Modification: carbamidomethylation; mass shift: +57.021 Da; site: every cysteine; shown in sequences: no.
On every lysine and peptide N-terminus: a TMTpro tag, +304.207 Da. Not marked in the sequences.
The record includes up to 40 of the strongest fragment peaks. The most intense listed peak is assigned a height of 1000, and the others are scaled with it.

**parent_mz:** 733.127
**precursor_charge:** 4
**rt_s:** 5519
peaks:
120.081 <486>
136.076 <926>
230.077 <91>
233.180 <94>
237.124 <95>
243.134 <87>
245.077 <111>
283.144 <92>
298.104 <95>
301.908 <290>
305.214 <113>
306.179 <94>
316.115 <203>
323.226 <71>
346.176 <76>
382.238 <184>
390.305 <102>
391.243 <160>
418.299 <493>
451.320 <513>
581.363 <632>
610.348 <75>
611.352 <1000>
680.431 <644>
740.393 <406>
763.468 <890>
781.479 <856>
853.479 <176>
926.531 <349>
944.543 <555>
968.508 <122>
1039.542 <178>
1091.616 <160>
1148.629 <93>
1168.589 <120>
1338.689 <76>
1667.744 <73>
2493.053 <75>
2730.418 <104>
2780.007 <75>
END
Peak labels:
| m/z | ion |
|---|---|
| 451.320 | y1 +K |
| 611.352 | y2 +C |
| 306.179 | y2++ |
| 740.393 | y3 +E |
| 853.479 | y4 +L |
| 968.508 | y5 +D |
| 1039.542 | y6 +A |
| 1168.589 | y7 +E |
| 1338.689 | y9 +GL |
| 418.299 | b1 +L |
| 581.363 | b2 +Y |
| 680.431 | b3 +V |
| 781.479 | b4 +T |
| 944.543 | b5 +Y |
| 1091.616 | b6 +F |
| 1148.629 | b7 +G |
| 763.468 | b4-H2O |
| 926.531 | b5-H2O |
| 390.305 | a1 |
| 230.077 | internal GGD |
| 243.134 | internal LE |
| 245.077 | internal DE |
| 298.104 | internal DEA-H2O |
| 316.115 | internal DEA |
| 120.081 | Imm-F |
| 136.076 | Imm-Y |
| 305.214 | cleaved tag |
Assignment: LYVTYFGGDEAAGLEADLECK [99%]
Modifications: only the fixed ones
Calculated mass: 2928.4712 Da
Explained intensity: 87%
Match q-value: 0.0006
Precursor neutral mass: 2928.479 Da
Order taken from the database: G8-A12, G13-L14

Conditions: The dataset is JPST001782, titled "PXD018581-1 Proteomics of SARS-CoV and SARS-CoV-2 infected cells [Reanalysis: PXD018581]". Sample details: organism: Homo sapiens; strain: H1299; material: cells. Enzyme used for proteolysis: trypsin. Instrument = Q Exactive HF-X.